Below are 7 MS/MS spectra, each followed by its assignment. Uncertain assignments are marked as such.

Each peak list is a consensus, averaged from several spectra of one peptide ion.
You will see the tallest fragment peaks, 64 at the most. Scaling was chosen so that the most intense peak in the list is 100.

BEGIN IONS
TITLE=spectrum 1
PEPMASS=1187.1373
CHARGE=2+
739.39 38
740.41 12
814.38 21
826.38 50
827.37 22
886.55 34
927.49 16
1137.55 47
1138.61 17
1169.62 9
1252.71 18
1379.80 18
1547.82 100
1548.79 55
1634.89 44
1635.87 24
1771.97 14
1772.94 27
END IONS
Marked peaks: 814.38 = y7, 927.49 = y8, 1137.55 = y10, 1379.80 = y13, 1547.82 = y15, 1634.89 = y16, 1771.97 = y17, 886.55 = y17(2+), 739.39 = b6, 826.38 = b7, 740.41 = b6 iso1, 827.37 = b7 iso1, 1138.61 = y10 iso1, 1548.79 = y15 iso1, 1635.87 = y16 iso1
Proposed sequence: VFELLHSPAGANPIINNSNLPR (prob. 0.90)

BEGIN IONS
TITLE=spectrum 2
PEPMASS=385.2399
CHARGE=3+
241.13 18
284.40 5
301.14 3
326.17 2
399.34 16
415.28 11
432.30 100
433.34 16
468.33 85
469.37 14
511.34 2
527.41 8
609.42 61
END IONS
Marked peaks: 432.30 = y4, 609.42 = b5, 415.28 = y4-NH3, 527.41 = y5-H2O, 468.33 = a4, 433.34 = y4 iso1
Proposed sequence: REPLLLSGIR (prob. 0.90)

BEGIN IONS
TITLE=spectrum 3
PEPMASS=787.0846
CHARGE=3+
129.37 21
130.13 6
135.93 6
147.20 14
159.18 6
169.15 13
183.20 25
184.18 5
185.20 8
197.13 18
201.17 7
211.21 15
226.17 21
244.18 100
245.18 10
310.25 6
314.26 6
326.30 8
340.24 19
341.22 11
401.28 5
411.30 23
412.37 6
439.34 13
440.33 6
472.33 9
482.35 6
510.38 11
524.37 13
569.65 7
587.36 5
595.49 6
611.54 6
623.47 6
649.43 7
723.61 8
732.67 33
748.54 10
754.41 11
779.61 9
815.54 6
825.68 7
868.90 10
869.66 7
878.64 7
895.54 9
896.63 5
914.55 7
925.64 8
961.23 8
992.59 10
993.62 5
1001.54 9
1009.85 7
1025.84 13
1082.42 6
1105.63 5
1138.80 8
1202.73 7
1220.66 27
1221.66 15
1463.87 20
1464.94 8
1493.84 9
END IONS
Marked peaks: 147.20 = y1, 244.18 = y2, 472.33 = y4, 587.36 = y5, 815.54 = y7, 914.55 = y8, 1001.54 = y9, 1138.80 = y10, 1463.87 = y13, 732.67 = y13(2+), 825.68 = y15(2+), 868.90 = y16(2+), 925.64 = y17(2+), 961.23 = y18(2+), 1025.84 = y19(2+), 1082.42 = y20(2+), 754.41 = y21(3+), 197.13 = b2, 310.25 = b3, 439.34 = b4, 510.38 = b5, 623.47 = b6, 226.17 = y2-H2O, 779.61 = b8-H2O, 169.15 = a2, 411.30 = a4, 482.35 = a5, 595.49 = a6, 1464.94 = y13 iso1
Proposed sequence: VPIEALSSVPLDHSVVEDIDPK (prob. 0.99)

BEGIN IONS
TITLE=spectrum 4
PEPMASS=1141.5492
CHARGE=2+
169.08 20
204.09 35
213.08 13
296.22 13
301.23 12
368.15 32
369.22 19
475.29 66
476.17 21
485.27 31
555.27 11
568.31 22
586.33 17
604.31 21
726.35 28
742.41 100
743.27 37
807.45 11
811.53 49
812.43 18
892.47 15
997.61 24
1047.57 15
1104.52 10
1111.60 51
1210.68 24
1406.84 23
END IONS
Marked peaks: 204.09 = y2, 475.29 = y5, 742.41 = y8, 604.31 = b6, 301.23 = y3-H2O, 811.53 = y9-H3PO4, 892.47 = y9-NH3, 997.61 = y11-H3PO4, 1111.60 = y12-H3PO4, 1210.68 = y13-H3PO4, 1406.84 = y15-H3PO4, 485.27 = b5-H2O, 586.33 = b6-H2O, 476.17 = y5 iso1, 743.27 = y8 iso1, 812.43 = y9-H3PO4 iso1
Proposed sequence: SQTSVTSSPVVNSVS[Phospho]PVAGVDGK (prob. 0.80); else SQTSVTSSPVVNS[Phospho]VSPVAGVDGK (prob. 0.05)
Same sequence; the site is what is uncertain.

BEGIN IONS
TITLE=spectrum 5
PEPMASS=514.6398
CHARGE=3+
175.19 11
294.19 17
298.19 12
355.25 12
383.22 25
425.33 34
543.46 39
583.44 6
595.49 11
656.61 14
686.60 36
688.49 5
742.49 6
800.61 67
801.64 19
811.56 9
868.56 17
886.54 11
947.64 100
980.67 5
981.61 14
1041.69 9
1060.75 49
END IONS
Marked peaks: 543.46 = y5, 656.61 = y6, 800.61 = y8, 947.64 = y9, 1060.75 = y10, 686.60 = y13(2+), 595.49 = b6, 298.19 = b6(2+), 742.49 = b7, 886.54 = b9, 868.56 = b9-H2O, 981.61 = b10-H2O, 801.64 = y8 iso1
Proposed sequence: VASSHLFGSIVLLAK (prob. 0.90)

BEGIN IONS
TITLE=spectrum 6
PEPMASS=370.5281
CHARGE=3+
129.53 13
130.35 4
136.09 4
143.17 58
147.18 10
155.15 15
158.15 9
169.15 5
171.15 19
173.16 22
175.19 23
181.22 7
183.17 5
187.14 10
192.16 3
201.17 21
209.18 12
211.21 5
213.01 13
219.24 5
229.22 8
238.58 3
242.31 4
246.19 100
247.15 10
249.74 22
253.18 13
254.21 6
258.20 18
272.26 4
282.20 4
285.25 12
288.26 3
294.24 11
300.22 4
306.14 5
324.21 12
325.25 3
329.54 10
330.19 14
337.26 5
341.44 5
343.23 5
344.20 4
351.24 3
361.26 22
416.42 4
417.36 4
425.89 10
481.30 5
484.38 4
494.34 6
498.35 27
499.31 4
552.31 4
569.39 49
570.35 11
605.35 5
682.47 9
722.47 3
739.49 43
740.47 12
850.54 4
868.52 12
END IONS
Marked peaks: 175.19 = y1, 246.19 = y2, 361.26 = y3, 181.22 = y3(2+), 498.35 = y4, 249.74 = y4(2+), 569.39 = y5, 285.25 = y5(2+), 682.47 = y6, 739.49 = y7, 868.52 = y8, 171.15 = b2, 242.31 = b3, 158.15 = y1-NH3, 229.22 = y2-NH3, 481.30 = y4-NH3, 552.31 = y5-NH3, 722.47 = y7-NH3, 850.54 = y8-H2O, 425.89 = y8-H2O(2+), 143.17 = a2, 499.31 = y4 iso1, 570.35 = y5 iso1, 740.47 = y7 iso1
Proposed sequence: VAAEGLAHDAR (prob. 0.99)

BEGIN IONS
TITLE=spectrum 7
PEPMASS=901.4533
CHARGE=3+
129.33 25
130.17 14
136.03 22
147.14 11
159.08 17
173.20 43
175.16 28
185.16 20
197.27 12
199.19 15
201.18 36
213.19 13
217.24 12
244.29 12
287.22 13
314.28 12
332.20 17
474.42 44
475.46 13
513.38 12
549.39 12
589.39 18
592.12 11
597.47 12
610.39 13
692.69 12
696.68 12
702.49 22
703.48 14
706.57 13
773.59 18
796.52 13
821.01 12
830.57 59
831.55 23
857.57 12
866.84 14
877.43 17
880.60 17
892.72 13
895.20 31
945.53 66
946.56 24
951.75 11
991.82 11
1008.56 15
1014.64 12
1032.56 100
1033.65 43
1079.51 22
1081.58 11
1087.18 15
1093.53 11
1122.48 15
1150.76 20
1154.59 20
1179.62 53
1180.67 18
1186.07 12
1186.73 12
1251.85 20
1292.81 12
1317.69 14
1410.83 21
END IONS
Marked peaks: 175.16 = y1, 474.42 = y4, 589.39 = y5, 702.49 = y6, 773.59 = y7, 830.57 = y8, 945.53 = y9, 1032.56 = y10, 1179.62 = y11, 1292.81 = y12, 1122.48 = y21(2+), 1150.76 = y22(2+), 1186.07 = y23(2+), 1251.85 = y24(2+), 201.18 = b2, 332.20 = b3, 1410.83 = b14, 314.28 = b3-H2O, 513.38 = b6-H2O, 796.52 = b9-H2O, 173.20 = a2, 895.20 = p-H2O(3+), 475.46 = y4 iso1, 831.55 = y8 iso1, 946.56 = y9 iso1, 1033.65 = y10 iso1, 1180.67 = y11 iso1
Proposed sequence: SLMAGAGLLHSDQELFSN[Deamidated]GALDSLVR (prob. 0.99)

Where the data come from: The biological material was derived from Zea mays. Ions fragmented via HCD. Fragment m/z values are accurate only to about 0.5.